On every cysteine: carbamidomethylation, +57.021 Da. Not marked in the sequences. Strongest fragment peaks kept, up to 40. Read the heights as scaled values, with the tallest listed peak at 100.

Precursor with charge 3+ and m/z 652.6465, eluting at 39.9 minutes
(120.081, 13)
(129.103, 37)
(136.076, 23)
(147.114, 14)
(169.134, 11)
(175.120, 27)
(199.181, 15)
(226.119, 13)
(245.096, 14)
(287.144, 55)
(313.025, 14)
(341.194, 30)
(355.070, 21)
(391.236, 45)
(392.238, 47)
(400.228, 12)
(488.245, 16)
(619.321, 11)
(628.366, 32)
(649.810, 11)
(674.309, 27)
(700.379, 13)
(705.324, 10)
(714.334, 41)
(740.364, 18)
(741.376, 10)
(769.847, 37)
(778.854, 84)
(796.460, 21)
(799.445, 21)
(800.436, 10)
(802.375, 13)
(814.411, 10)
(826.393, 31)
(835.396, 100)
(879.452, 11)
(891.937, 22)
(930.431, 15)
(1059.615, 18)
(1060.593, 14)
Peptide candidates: {"[Acetyl]-MILEERPDGAGAGEESPR": "firm"}
Mods: acetylation on the N-terminus | Chemical formula: C80H130N24O31S | Calculated monoisotopic mass: 1954.9055 Da | Bonds covered: 11 of 17
Explained peaks:
y1 175.120
b2 287.144
y3-H2O 341.194
b3 400.228
y4 488.245
y13(2+) 649.810
y6 674.309
y14-H2O(2+) 705.324
y14(2+) 714.334
y15-H2O(2+) 769.847
y15(2+) 778.854
y8 802.375
b6 814.411
y16-H2O(2+) 826.393
y16(2+) 835.396
y17(2+) 891.937
y10 930.431

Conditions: The sample comes from Homo sapiens. Proteolysis: trypsin. Fragment ions were generated by HCD.